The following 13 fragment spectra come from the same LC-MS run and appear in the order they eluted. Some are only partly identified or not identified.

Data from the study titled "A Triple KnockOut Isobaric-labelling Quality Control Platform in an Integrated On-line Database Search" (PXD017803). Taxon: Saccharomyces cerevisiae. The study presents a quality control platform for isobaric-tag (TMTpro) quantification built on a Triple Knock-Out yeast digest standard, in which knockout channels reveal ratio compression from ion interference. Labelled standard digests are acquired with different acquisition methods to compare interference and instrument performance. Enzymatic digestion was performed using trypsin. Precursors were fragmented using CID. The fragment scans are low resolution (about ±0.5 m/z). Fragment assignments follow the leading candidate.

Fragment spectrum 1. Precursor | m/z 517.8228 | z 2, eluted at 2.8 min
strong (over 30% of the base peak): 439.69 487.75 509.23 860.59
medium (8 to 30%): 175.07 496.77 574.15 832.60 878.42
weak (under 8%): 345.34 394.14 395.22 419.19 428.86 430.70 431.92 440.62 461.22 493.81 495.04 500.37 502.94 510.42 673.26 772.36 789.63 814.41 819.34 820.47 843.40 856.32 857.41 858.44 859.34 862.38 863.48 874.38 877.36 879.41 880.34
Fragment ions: y1 = 175.07; y6 = 574.15; b1 = 461.22; b6 = 860.59; b5-NH3 = 772.36; b6-NH3 = 843.40; a6 = 832.60; precursor-H2O^2+ = 509.23
Putative peptide: (itraq8)-RAASVAR - about even, 55% or (itraq8)-RASAVAR - less likely, 35%
More than one sequence is compatible with the scan.

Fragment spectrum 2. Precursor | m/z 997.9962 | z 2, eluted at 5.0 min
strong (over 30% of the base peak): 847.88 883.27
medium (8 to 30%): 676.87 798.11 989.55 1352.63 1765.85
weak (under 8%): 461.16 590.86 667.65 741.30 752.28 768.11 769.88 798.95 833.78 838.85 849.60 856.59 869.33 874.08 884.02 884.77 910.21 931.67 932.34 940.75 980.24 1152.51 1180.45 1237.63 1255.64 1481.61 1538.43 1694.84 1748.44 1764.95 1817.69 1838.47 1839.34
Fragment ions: no assignments
Putative peptide: unidentified

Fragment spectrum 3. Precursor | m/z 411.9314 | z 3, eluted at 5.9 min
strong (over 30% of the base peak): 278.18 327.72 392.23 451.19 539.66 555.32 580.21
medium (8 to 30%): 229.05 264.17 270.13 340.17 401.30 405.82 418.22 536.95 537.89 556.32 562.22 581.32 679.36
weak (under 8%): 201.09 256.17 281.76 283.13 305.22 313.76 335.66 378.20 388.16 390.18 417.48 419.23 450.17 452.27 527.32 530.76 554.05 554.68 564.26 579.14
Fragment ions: no assignments
Putative peptide: unassigned

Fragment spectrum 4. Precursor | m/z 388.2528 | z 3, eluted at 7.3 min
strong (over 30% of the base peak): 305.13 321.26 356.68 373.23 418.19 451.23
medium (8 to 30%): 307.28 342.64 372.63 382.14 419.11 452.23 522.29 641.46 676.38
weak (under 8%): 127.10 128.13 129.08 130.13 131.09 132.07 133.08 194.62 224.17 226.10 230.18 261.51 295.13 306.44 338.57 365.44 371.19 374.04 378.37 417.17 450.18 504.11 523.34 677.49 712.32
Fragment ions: no assignments
Putative peptide: unidentified

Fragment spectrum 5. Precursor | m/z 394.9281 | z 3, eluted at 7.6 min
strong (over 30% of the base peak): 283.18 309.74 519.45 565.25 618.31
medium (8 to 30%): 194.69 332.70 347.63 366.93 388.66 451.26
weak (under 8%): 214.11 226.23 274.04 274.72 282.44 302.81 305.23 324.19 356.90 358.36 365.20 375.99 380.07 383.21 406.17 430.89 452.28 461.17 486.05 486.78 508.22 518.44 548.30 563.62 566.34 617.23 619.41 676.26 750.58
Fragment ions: no assignments
Putative peptide: not identified

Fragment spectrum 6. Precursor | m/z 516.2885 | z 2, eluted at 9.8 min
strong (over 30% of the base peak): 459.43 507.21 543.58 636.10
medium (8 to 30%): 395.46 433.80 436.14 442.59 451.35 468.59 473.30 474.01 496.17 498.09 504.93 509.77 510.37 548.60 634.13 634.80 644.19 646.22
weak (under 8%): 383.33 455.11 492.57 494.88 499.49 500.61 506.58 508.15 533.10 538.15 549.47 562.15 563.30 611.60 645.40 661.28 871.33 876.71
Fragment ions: no assignments
Putative peptide: unidentified

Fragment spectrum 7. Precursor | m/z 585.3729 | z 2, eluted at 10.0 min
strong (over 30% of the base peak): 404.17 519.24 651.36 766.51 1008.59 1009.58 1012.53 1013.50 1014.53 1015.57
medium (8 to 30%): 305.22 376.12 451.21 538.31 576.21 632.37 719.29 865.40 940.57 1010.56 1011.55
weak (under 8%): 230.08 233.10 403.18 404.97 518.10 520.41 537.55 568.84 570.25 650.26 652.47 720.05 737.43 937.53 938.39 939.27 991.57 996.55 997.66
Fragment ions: no assignments
Putative peptide: unidentified

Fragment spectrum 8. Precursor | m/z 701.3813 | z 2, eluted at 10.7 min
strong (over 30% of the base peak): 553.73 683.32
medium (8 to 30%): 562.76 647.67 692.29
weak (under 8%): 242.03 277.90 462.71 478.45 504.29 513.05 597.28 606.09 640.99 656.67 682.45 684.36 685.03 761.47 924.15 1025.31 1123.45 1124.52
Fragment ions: no assignments
Putative peptide: unassigned

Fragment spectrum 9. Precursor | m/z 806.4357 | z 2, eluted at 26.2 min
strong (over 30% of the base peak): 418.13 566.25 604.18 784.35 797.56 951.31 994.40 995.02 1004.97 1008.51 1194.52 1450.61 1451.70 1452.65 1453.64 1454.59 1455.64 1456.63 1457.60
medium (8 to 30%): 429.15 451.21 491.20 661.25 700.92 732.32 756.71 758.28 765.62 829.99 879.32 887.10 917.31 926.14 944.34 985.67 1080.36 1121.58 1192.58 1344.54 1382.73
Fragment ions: no assignments
Putative peptide: no confident match

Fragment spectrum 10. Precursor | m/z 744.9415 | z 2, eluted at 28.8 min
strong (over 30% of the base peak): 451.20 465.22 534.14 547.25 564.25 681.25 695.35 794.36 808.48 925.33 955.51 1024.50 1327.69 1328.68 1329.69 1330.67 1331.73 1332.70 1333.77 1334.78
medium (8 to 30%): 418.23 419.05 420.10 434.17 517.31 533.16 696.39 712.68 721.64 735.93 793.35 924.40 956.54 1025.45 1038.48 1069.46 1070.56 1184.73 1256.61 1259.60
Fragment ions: y1 = 451.20; y6 = 1069.46; b2 = 533.16; b4 = 793.35; b5 = 924.40; b6 = 1038.48; y1-NH3 = 434.17; y2-H2O = 547.25; precursor-H2O^2+ = 735.93
Putative peptide: (itraq8)-DLFIMNK(itraq8) - more likely than not, 70%

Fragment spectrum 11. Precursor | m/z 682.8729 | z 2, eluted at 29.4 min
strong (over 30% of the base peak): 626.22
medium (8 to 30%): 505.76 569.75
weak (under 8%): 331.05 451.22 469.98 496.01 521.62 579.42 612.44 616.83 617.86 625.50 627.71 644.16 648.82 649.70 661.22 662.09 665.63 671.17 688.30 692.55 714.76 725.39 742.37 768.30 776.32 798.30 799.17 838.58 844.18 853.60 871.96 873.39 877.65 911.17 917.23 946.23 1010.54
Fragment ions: no assignments
Putative peptide: unknown

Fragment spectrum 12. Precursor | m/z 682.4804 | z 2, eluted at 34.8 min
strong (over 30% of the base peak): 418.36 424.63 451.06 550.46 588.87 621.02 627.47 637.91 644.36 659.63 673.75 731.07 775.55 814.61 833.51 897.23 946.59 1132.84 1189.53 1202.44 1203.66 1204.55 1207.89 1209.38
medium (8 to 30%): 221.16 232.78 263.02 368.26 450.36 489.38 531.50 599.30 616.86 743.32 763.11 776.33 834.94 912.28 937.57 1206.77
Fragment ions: y1 = 451.06; y2 = 550.46; y5 = 833.51; y6 = 946.59; b1 = 418.36; b2 = 531.50; b3 = 644.36; b4 = 743.32; b5 = 814.61; precursor-H2O^2+ = 673.75
Putative peptide: (itraq8)-IILVAVK(itraq8) - highly likely, 90%
Calculated mass: 1362.9424 Da | Residues the ladder does not order: none

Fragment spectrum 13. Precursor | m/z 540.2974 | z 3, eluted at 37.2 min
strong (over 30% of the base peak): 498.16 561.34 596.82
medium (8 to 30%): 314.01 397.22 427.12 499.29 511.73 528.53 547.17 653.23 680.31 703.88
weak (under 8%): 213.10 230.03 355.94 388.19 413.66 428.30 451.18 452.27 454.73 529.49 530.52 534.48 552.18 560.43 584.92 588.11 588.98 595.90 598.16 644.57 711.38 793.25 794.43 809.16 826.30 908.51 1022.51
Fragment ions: no assignments
Putative peptide: none found